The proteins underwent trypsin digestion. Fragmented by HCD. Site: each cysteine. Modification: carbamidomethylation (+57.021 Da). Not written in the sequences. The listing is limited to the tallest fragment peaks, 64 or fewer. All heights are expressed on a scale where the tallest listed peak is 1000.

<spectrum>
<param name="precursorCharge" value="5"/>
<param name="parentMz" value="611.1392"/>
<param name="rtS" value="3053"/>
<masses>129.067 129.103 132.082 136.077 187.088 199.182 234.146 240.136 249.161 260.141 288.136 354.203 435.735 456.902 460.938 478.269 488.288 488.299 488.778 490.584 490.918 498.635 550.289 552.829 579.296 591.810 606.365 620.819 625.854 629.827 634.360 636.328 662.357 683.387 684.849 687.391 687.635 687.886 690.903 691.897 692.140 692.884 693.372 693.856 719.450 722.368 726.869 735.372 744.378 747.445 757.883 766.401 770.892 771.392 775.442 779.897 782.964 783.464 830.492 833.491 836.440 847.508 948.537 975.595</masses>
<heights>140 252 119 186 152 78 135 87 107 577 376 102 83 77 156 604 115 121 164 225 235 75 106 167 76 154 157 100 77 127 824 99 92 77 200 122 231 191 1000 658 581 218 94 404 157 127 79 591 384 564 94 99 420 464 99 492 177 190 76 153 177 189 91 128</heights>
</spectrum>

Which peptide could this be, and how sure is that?
- TWTALRHQYTQTAILYEKQLKPFSK [0.99]

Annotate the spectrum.
234.146 (y2 +SK), 478.269 (y4 +PF), 606.365 (y5 +K), 719.450 (y6 +L), 847.508 (y7 +Q), 552.829 (y9^2 +EK), 634.360 (y10^2 +Y), 690.903 (y11^2 +L), 460.938 (y11^3), 747.445 (y12^2 +I), 498.635 (y12^3), 782.964 (y13^2 +A), 833.491 (y14^2 +T), 288.136 (b2 +TW), 579.296 (b9^2), 629.827 (b10^2 +T), 693.856 (b11^2 +Q), 744.378 (b12^2 +T), 779.897 (b13^2 +A), 836.440 (b14^2 +I), 129.103 (y1-18), 620.819 (b10-18^2), 684.849 (b11-18^2), 735.372 (b12-18^2), 770.892 (b13-18^2), 260.141 (a2), 136.077 (immonium Y), 771.392 (b13-18^2+i), 783.464 (y13^2+i)

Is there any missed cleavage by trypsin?
Yes, 2: after R6 and K18.

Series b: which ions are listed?
b2, b9, b10, b11, b12, b13 and b14.

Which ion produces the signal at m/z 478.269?
You are looking at y4 at m/z 478.269, which corresponds to the last 4 residues (PFSK), charge 1+.

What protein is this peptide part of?
Breast cancer anti-estrogen resistance protein 3 (BCAR3, O75815), residues 665 to 689.